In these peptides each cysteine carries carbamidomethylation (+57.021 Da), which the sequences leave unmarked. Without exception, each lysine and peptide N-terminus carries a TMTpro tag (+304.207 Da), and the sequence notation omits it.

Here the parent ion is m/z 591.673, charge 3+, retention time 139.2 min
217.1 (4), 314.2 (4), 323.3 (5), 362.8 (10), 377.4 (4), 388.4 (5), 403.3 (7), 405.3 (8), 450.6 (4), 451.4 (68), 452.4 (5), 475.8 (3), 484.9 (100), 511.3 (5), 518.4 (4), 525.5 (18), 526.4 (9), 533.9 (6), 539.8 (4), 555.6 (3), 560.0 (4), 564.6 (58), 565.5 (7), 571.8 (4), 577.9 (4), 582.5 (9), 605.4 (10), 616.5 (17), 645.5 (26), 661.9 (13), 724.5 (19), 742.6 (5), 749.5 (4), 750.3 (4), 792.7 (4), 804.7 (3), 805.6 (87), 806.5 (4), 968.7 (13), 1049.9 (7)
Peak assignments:
451.4  y1 +K
564.6  y2 +L
724.5  y3 +C
362.8  y3²⁺
968.7  y5 +PF
484.9  y5²⁺
645.5  b3 +NLL
805.6  b4 +C
403.3  b4²⁺
525.5  b6²⁺ +PF
605.4  b7²⁺ +C
661.9  b8²⁺ +L
452.4  y1 isotope
565.5  y2 isotope
806.5  b4 isotope
Possible peptides:
  NLLCPFCLK: 0.99
PTMs: only the fixed ones
Elemental formula: C68[13C]14H135N15[15N]4O19S2
Calculated monoisotopic mass: 1771.9974 Da
Intensity explained: 77%
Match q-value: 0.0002

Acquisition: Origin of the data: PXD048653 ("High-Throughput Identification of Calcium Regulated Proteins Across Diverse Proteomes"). Taxon: Homo sapiens. Sample conditions: strain: HEK293T; material: cell lysate, soluble fraction after heating; treatment: thermal gradient 42-62 °C (PISA). The peptides result from digestion with trypsin. Peptides were fragmented with CID and the spectra were recorded on Orbitrap Eclipse. Fragments were measured at unit resolution, so match them within 0.5 m/z.